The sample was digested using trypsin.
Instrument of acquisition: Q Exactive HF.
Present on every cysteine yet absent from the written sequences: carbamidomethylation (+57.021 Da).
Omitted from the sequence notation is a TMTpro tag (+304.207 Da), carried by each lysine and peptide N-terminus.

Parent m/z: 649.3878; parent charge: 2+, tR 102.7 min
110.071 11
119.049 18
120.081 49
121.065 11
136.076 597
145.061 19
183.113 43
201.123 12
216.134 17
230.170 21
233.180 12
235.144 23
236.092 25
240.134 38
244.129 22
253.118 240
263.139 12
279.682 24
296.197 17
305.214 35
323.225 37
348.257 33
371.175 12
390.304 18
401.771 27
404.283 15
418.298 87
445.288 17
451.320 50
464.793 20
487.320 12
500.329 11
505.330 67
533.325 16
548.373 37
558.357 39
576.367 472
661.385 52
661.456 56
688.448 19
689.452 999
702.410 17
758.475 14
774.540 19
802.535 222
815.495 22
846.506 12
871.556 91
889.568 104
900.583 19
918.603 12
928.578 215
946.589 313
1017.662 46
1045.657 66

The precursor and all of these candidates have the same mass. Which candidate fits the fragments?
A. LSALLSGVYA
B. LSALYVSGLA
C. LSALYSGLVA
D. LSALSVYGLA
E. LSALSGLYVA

A = LSALLSGVYA. The matched b and y ions number 9 for A, 4 for B, 4 for C, 4 for D and 5 for E.

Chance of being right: 99%
Fragment matches: b4 689.45 | imm(Y) 136.08 | b3 576.37 | b7 946.59 | y2 253.12 | b5 802.54 | b7-H2O 928.58 | b6 889.57 | b6-H2O 871.56 | b1 418.30 | b2 505.33 | b8 1045.66 | a4 661.46 | a8 1017.66 | int. LS-H2O 183.11 | b3-H2O 558.36 | a3 548.37 | tag ion 305.21 | int. VY-CO 235.14 | int. SGV 244.13 | a5 774.54 | int. SG 145.06 | a1 390.30 | b2-H2O 487.32 | int. LS 201.12 | int. VY 263.14